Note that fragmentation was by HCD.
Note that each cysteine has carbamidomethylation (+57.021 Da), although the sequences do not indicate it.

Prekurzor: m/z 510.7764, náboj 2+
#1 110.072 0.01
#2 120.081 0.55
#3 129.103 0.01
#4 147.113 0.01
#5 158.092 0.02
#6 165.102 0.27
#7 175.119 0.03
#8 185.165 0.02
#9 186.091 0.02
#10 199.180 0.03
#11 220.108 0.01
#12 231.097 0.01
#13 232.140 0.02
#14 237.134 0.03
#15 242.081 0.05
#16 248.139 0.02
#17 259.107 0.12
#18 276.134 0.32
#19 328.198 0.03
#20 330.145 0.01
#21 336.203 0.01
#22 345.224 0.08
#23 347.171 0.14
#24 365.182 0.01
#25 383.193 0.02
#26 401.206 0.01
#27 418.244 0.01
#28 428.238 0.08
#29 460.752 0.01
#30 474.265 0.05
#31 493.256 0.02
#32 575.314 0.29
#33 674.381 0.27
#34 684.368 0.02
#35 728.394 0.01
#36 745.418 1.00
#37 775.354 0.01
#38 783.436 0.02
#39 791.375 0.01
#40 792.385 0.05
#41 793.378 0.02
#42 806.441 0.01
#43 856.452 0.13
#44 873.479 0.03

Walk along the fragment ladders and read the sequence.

The precursor has m/z 510.7764 and charge 2+, which gives a neutral mass of 1019.538 Da.

Reading from the C-terminal end, the y series starts at water plus a proton (19.018):
y1 175.119: +156.101 = R
y2 232.140: +57.021 = G
y3 345.224: +113.084 = L/I
y4 474.265: +129.041 = E
y5 575.314: +101.049 = T
y6 674.381: +99.067 = V
y7 745.418: +71.037 = A
y8 873.479: +128.061 = Q
Delta mass, final y ion to intact peptide (MH+): 147.07 = F

The b ladder begins at 1.007 (a proton) and is read from the N-terminus:
b2 276.134: +275.127 = a gap that may be F + Q, or K + M(+15.99) (this step gives no order)
b3 347.171: +71.037 = A

The assignment is FQAVTELGR, and calculation gives its mass as 1019.540 Da. These steps cannot tell L from I.

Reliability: 99%
Labelled peaks: 120.081 -> imm F, 158.092 -> y1-NH3, 175.119 -> y1, 231.097 -> TE internal, 232.140 -> y2, 248.139 -> a2, 259.107 -> b2-NH3, 276.134 -> b2, 328.198 -> y3-NH3, 330.145 -> b3-NH3, 345.224 -> y3, 347.171 -> b3, 401.206 -> AVTE internal, 428.238 -> y8-H2O(2+), 474.265 -> y4, 575.314 -> y5, 674.381 -> y6, 728.394 -> y7-NH3, 745.418 -> y7, 856.452 -> y8-NH3, 873.479 -> y8